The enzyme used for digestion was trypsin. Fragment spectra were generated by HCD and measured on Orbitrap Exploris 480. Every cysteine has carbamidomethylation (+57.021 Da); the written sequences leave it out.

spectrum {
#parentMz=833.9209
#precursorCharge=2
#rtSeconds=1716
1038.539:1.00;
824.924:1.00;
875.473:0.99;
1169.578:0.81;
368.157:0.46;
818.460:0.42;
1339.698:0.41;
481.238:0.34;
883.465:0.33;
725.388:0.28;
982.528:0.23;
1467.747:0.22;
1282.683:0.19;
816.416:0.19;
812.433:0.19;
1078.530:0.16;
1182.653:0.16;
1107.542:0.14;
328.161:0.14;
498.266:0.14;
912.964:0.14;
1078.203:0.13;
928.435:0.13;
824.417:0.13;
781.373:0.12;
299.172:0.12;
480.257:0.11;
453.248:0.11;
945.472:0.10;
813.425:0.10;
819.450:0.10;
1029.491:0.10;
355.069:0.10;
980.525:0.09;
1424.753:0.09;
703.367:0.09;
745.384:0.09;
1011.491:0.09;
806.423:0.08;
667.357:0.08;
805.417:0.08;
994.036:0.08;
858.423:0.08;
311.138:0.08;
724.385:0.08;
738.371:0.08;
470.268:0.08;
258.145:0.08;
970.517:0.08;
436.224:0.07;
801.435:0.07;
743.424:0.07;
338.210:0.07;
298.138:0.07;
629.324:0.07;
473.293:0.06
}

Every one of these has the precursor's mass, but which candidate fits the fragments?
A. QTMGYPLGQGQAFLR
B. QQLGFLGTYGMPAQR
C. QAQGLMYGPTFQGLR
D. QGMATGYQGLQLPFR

C (QAQGLMYGPTFQGLR). Per candidate, the matched b and y ions number 1 for A, 0 for B, 9 for C and 0 for D.

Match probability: 99%
Fragment annotation: y7 at 818.46 | y8 at 875.47 | y9 at 1038.54 | y10 at 1169.58 | y11 at 1282.68 | y12 at 1339.70 | y13 at 1467.75 | b3 at 328.16 | b5 at 498.27 | y7-NH3 at 801.44 | b3-NH3 at 311.14 | b4-NH3 at 368.16 | b5-H2O at 480.26 | b5-NH3 at 481.24 | b9-H2O at 928.44 | b10-H2O at 1029.49 | prec-H2O++ at 824.92 | int(QGL) at 299.17